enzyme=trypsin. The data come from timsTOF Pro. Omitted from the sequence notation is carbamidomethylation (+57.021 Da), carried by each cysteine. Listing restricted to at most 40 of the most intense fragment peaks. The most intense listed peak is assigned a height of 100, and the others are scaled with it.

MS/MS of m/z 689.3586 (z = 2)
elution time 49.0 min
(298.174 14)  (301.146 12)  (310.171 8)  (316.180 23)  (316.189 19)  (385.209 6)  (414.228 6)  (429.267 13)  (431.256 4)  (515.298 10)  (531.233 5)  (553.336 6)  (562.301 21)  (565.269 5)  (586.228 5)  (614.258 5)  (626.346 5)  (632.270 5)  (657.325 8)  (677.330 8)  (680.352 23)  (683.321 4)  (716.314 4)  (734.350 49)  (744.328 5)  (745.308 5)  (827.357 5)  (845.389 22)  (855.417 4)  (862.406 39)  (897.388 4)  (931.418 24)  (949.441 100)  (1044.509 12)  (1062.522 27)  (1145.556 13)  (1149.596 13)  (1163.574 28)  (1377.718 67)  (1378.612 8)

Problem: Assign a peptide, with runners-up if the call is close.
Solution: TLTLSQGDMLNGK
Conf.: 99%

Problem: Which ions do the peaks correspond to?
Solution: y_9 = 949.441, y_7 = 734.350, y_8 = 862.406, y_11 = 1163.574, y_10 = 1062.522, y_9-H2O = 931.418, parent-H2O 2+ = 680.352, y_8-NH3 = 845.389, y_5 = 562.301, b_3 = 316.189, b_3-H2O = 298.174, b_4 = 429.267, y_11-H2O = 1145.556, y_3-NH3 = 301.146, y_10-H2O = 1044.509, y_6 = 677.330, y_4-NH3 = 414.228, b_6-H2O = 626.346, y_4 = 431.256

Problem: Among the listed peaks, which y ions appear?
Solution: y4, y5, y6, y7, y8, y9, y10 and y11.

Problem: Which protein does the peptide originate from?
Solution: Saxitoxin and tetrodotoxin-binding protein 1-like (LOC113058128, A0A6P6LAN6, Carassius auratus), residues 78 to 90 (shared; other genes: 2).

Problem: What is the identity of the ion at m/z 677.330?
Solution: mz=677.330; ion=y_6; description=the last 6 residues (DMLNGK), charge 1+

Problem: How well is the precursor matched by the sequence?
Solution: Expected m/z 689.3558; deviation +4.1 ppm.